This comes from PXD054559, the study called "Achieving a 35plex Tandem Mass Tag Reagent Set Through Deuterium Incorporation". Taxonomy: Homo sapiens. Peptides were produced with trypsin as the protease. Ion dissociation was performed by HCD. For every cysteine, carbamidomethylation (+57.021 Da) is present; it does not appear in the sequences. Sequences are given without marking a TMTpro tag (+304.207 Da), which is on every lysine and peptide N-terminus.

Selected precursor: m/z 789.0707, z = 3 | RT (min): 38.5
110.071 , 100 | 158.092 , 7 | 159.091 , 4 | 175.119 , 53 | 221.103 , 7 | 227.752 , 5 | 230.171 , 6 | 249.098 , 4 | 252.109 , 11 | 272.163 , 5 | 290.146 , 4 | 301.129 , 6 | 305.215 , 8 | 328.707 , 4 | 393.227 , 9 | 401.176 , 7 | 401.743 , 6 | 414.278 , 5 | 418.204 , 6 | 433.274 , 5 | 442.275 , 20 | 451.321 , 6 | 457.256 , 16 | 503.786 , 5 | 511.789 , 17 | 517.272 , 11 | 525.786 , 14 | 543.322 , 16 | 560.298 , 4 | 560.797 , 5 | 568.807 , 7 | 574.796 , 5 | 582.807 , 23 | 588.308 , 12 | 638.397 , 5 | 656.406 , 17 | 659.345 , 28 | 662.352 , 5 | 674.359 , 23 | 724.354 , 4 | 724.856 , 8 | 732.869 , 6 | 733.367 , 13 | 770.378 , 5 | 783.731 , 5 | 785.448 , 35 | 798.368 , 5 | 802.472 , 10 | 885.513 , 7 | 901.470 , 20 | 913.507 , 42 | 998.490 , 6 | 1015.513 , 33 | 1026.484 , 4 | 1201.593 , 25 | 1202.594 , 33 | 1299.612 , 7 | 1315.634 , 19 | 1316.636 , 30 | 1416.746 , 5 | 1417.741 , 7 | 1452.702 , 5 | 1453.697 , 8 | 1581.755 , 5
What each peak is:
- Imm-H, 110.071
- y1, 175.119
- b5, 913.507
- b4, 785.448
- y9, 1015.513
- y10 M+1, 1202.594
- y6, 659.345
- y10, 1201.593
- b7²⁺, 582.807
- y8, 901.470
- b1, 442.275
- y11, 1315.634
- b3, 656.406
- b5²⁺, 457.256
- b2, 543.322
- b6²⁺, 525.786
- y5, 588.308
- internal HN, 252.109
- y4, 517.272
- b4²⁺, 393.227
- y12 M+1, 1453.697
- whole tag, 305.215
- y1-NH3, 158.092
- a5, 885.513
- y3-NH3, 401.176
- internal NW, 301.129
- y3, 418.204
- y9-NH3, 998.490
- b9²⁺, 732.869
- a1, 414.278
- b2²⁺, 272.163
- b3-H2O, 638.397
- y7-H2O, 770.378
- y12, 1452.702
- Imm-W, 159.091
- b3²⁺, 328.707
- b9-NH3²⁺, 724.354
- y2, 290.146
Leading candidate: HTLEQHNWNIEAAVQDR (99%)
Modifications: only the fixed ones
Formula: C96[13C]7H158N30[15N]2O32
Calculated monoisotopic mass: 2364.1895 Da
Precursor error: +0.3 ppm
Intensity explained: 75%
Cleavages seen: 15 of 16
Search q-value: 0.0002
Observed mass: 2364.190 Da
Residues whose order the peaks leave open: I10-E11